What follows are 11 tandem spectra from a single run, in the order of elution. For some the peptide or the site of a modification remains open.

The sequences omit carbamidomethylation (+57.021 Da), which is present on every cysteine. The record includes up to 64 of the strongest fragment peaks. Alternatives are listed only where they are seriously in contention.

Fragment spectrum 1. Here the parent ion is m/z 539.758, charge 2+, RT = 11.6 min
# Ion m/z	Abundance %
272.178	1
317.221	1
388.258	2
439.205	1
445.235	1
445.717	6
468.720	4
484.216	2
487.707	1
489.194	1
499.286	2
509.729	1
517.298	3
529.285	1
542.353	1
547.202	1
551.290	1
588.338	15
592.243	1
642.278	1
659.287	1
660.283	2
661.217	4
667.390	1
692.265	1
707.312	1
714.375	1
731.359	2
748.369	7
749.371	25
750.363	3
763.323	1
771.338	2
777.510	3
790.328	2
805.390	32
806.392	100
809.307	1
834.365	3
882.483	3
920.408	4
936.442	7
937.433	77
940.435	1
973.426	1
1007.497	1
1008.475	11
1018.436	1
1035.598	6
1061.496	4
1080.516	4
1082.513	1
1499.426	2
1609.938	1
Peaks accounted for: y3 (317.221); y4 (388.258); y5 (517.298); y6 (588.338); y7 (748.369); y8 (805.390); y9 (936.442); y9^2+ (468.720); y5-H2O (499.286)
Putative IDs:
* AAMGCAEAGLK, probability 99%
Explained intensity: 20% | Bonds covered: 7 of 10

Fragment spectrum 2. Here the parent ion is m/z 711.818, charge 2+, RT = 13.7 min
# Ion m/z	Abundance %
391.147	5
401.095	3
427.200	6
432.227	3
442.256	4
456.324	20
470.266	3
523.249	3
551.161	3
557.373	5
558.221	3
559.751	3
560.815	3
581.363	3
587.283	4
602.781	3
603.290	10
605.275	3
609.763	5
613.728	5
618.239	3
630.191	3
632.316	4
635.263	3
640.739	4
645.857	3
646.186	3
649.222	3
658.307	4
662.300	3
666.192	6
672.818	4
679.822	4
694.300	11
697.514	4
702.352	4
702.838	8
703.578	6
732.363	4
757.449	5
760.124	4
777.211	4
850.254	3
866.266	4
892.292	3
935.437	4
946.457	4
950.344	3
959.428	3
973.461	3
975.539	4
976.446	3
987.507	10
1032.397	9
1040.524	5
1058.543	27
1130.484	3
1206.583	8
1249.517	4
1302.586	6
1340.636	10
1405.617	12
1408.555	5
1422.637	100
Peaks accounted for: y4 (456.324); y5 (557.373); y7 (757.449); y9 (987.507); y10 (1058.543); y11^2+ (603.290); b5 (551.161); b6 (666.192); b8 (866.266); y10-H2O (1040.524); b7-H2O (777.211); parent-CH4SO^2+ (679.822); parent (1422.637)
Putative IDs:
* GCM[Oxidation]ADDEATPVIK, probability 99%
Explained intensity: 48% | Bonds covered: 7 of 12

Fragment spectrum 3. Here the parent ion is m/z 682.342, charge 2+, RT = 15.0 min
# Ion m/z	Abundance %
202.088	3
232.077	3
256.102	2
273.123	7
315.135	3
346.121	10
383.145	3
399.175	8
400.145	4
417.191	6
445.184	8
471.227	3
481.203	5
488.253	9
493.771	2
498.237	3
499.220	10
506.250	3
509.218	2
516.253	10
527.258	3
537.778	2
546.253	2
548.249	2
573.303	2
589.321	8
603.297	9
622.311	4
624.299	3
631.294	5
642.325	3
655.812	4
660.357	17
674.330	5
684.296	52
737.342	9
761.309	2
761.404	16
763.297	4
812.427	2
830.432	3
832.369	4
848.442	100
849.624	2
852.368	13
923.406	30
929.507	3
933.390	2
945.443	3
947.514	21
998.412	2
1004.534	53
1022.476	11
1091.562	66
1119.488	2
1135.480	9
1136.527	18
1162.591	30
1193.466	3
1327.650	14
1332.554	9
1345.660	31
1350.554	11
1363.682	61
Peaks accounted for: y5 (589.321); y6 (660.357); y7 (761.404); y8 (848.442); y9 (947.514); y10 (1004.534); y11 (1091.562); y12 (1162.591); b3 (273.123); y8-H2O (830.432); y9-H2O (929.507); y10-H2O^2+ (493.771); y11-NH3^2+ (537.778); b5-NH3 (400.145); b6-H2O (498.237); b6-NH3 (499.220); parent (1363.682)
Putative IDs:
* SNASGVSTAEELAK, probability 99%
Explained intensity: 53% | Bonds covered: 8 of 13

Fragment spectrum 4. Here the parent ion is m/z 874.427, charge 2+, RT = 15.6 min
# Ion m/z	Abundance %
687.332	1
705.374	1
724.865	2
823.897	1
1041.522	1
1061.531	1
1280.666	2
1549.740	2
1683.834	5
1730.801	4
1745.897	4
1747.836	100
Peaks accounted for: y9 (1061.531); y13 (1549.740); y14^2+ (823.897); parent (1747.836)
Putative IDs:
* TPQM[Oxidation]NVEENSLNTVR, probability 60%

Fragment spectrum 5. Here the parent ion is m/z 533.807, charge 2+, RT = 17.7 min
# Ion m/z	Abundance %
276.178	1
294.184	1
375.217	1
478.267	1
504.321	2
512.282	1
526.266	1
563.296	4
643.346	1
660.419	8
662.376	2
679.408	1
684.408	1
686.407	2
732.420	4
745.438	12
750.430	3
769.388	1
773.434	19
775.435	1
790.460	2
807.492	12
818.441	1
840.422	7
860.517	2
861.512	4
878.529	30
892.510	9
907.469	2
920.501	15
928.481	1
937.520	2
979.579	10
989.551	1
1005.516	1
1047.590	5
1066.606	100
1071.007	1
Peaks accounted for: y2 (294.184); y4 (504.321); y5 (660.419); y6 (807.492); y7 (878.529); y8 (979.579); b5 (563.296); b7 (773.434); b8 (920.501); y6-NH3 (790.460); a7 (745.438); a8 (892.510); parent (1066.606); internal-AFR (375.217)
Putative IDs:
* STAFRPIFK, probability 99%
Explained intensity: 82% | Bonds covered: 7 of 8

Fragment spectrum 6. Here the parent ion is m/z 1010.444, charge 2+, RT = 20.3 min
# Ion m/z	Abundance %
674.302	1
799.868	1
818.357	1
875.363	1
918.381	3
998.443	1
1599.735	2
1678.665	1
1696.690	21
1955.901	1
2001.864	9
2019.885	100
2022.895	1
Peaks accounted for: y8 (998.443); y17^2+ (918.381); b7 (674.302); b9 (818.357); parent (2019.885)
Putative IDs:
* LASASDESGGFADM[Oxidation]QQFSR, probability 90%
Explained intensity: 73% | Bonds covered: 4 of 18

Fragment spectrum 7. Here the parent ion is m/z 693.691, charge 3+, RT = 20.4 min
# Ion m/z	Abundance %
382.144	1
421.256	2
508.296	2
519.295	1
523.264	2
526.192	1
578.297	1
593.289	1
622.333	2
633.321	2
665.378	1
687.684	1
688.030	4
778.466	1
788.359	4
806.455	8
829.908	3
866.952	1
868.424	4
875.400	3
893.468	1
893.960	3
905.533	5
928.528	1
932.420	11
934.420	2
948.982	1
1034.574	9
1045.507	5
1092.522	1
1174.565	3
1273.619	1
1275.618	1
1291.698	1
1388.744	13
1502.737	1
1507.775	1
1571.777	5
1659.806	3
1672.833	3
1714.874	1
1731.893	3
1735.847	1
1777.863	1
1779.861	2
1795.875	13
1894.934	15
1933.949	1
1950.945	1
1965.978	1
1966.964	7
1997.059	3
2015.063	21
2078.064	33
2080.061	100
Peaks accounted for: y6 (788.359); y7 (875.400); y8 (932.420); y9 (1045.507); y11 (1273.619); y15 (1571.777); y16^2+ (829.908); y17 (1795.875); y18 (1894.934); y19 (1965.978); b4 (421.256); b5 (508.296); b7 (622.333); b9 (806.455); b10 (905.533); b11 (1034.574); b14 (1291.698); b17 (1672.833); b18^2+ (893.468); y8-CH4SO (868.424); y15-CH4SO (1507.775); y17-H2O (1777.863); parent-H2O^3+ (687.684)
Putative IDs:
* IAVHSGGAIVEIGSHDELM[Oxidation]K, probability 99%
Explained intensity: 31% | Bonds covered: 14 of 19

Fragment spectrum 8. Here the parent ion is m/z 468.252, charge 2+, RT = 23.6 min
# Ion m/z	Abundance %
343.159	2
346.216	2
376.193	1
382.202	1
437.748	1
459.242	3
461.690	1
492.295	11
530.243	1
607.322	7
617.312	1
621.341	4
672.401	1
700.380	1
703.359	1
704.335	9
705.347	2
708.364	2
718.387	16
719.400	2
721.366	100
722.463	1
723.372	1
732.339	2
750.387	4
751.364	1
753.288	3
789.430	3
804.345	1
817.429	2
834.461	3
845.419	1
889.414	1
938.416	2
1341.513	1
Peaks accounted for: y4 (492.295); y5 (607.322); y6 (721.366); y7 (834.461); y6-H2O (703.359); y6-NH3 (704.335); y7-NH3 (817.429); parent-H2O^2+ (459.242); internal-IND (343.159)
Putative IDs:
* TINDFLGR, probability 99%
Explained intensity: 70% | Bonds covered: 4 of 7

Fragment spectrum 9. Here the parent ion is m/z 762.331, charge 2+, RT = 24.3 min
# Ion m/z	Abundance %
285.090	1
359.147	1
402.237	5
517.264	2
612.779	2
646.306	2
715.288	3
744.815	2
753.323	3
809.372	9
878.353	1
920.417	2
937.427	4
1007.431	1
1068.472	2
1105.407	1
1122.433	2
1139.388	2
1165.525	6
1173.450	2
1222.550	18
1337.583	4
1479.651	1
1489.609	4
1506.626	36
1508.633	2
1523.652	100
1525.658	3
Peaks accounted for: y4 (402.237); y5 (517.264); y6 (646.306); y7 (809.372); y8 (937.427); y9 (1068.472); y10 (1165.525); y11 (1222.550); y12 (1337.583); b6 (715.288); b7 (878.353); b9 (1122.433); b9-NH3 (1105.407); parent-H2O^2+ (753.323); parent (1523.652)
Putative IDs:
* WDGPMQYEDPTGK, probability 99%
Explained intensity: 73% | Bonds covered: 9 of 12

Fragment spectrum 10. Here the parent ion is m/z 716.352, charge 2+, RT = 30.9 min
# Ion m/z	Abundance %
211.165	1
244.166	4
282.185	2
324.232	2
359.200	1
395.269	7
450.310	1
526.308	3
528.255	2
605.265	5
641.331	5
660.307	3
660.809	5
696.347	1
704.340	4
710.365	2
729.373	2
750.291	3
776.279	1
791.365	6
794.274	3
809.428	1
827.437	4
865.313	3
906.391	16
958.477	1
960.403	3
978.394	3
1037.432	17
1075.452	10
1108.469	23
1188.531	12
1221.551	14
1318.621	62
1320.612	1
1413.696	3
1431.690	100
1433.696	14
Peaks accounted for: y2 (244.166); y5 (605.265); y6 (704.340); y7 (791.365); y8 (906.391); y9 (1037.432); y10 (1108.469); y11 (1221.551); y12 (1318.621); b3 (324.232); b4 (395.269); b5 (526.308); b6 (641.331); b8 (827.437); b9 (958.477); b11 (1188.531); b7-H2O (710.365); b8-H2O (809.428); parent (1431.690); internal-PLA (282.185)
Putative IDs:
* LPLAMDSVMDDPK, probability 99%
Explained intensity: 82% | Bonds covered: 10 of 12

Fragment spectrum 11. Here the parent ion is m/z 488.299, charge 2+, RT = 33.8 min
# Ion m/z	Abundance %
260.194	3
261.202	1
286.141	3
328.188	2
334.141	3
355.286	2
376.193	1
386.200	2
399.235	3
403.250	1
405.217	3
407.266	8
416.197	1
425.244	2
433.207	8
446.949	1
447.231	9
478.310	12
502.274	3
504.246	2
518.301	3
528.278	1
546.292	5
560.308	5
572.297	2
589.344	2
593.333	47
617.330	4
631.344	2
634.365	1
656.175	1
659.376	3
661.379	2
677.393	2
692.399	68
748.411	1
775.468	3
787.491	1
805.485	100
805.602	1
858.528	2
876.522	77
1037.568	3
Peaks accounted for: y2 (260.194); y3 (407.266); y4 (478.310); y5 (593.333); y6 (692.399); y7 (805.485); y7^2+ (403.250); y8 (876.522); internal-VDA (286.141); internal-LVD (328.188); internal-DAF (334.141); internal-VDAF (433.207)
Putative IDs:
* VALVDAFLK, probability 99%
Explained intensity: 82% | Bonds covered: 7 of 8

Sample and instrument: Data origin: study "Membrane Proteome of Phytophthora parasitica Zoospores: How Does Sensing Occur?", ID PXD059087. The biological source of the sample is Phytophthora nicotianae. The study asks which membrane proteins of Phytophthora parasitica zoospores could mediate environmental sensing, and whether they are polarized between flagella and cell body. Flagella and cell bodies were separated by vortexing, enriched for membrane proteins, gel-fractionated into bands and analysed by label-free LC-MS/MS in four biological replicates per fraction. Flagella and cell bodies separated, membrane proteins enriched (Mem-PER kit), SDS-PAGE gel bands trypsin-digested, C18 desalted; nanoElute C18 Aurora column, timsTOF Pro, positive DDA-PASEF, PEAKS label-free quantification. Conditions of this sample: material: zoospore flagella membrane fraction; time: zoospore stage; medium: V8 liquid medium, then 2% water agar for 7 days, zoospores released in water; extract: membrane-enriched (Mem-PER), SDS-PAGE gel band in-gel tryptic digest. The proteins had been digested by trypsin. For these measurements the instrument was timsTOF Pro.